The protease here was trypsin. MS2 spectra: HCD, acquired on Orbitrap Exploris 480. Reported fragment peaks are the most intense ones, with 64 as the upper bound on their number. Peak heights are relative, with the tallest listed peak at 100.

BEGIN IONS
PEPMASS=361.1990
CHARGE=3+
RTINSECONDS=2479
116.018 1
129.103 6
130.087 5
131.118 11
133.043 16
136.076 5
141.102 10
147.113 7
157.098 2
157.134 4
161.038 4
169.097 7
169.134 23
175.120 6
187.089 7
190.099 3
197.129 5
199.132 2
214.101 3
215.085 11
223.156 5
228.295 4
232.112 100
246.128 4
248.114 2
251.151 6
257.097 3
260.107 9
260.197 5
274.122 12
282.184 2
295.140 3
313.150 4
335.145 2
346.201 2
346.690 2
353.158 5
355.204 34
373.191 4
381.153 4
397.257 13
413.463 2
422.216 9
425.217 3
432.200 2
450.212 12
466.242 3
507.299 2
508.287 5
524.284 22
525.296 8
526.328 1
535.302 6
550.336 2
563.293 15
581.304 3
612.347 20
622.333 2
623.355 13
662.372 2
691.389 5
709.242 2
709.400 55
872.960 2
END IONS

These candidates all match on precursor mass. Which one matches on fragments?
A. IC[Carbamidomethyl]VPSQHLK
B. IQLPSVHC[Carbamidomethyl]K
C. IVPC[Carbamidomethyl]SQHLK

The answer is IC[Carbamidomethyl]VPSQHLK, option A. b and y ions that find a matching peak: 9 for A, 1 for B and 5 for C.

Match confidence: near certain, 99%
Assignments: y1 (147.113), y2 (260.197), y3 (397.257), y3++ (199.132), y5 (612.347), y6 (709.400), y6++ (355.204), b2 (274.122), b3 (373.191), y1-H2O (129.103), y1-NH3 (130.087), y4-NH3 (508.287), y6-H2O (691.389), y6-H2O++ (346.201), y6-NH3++ (346.690), a2 (246.128), int(PSQ-H2O) (295.140), int(PSQ) (313.150), int(SQH-H2O) (335.145), int(SQH) (353.158), int(PSQH) (450.212), int(SQHL) (466.242), int(PSQHL) (563.293), immonium C(cam) (133.043)